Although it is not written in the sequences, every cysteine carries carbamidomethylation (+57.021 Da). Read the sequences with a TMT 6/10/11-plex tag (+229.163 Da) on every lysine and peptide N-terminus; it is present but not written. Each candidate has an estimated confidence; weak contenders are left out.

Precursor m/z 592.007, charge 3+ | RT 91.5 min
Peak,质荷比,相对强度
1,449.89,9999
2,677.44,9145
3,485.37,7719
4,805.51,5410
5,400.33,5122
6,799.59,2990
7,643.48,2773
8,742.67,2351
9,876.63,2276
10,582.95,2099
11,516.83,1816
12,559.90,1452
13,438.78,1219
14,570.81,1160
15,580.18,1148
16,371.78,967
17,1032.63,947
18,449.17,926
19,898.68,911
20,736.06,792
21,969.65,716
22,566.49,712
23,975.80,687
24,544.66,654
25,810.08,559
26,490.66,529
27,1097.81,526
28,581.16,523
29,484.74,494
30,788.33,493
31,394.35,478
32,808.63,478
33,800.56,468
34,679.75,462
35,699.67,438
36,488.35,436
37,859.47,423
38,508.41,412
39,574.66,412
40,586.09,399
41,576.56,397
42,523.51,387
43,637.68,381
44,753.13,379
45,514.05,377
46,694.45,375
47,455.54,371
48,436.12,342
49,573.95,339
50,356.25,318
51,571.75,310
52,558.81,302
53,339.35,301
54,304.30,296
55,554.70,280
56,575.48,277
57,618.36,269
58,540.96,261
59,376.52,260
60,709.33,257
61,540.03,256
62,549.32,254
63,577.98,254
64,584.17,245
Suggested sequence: ATAAVVGVAQPYLER (near certain)
Modified residues: only the fixed ones
Bond coverage: 7 of 14
Protein match: Cartilage intermediate layer protein 2 (Cilp2, D3Z7H8)
Residues: 833-847
Explained peaks: 304.30 is y2 | 371.78 is b6++ | 400.33 is b7++ | 438.78 is y7++ | 449.89 is b8++ | 485.37 is b9++ | 488.35 is y8++ | 516.83 is y9++ | 566.49 is y10++ | 643.48 is b5 | 677.44 is y5 | 736.06 is b13++ | 742.67 is b6 | 799.59 is b7 | 805.51 is y6 | 876.63 is y7 | 898.68 is b8 | 969.65 is b9 | 1032.63 is y9 | 1097.81 is b10

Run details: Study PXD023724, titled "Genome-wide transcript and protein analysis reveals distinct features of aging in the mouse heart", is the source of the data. Sampled organism(s): Mus musculus. Whole hearts lysed in SDS buffer, reduced/alkylated, methanol/chloroform precipitated, Lys-C/trypsin digested, TMT 10-plex labelled, basic reversed-phase fractionated into 24 fractions, LC-MS/MS on Orbitrap Fusion. Recorded for this sample: strain: Diversity Outbred; material: heart; mixed in run: 10 mice of ages 6, 12 and 18 months, both sexes. enzyme=trypsin. Acquisition: CID on Orbitrap Fusion. Low-resolution MS/MS; allow 0.5 m/z on fragment masses.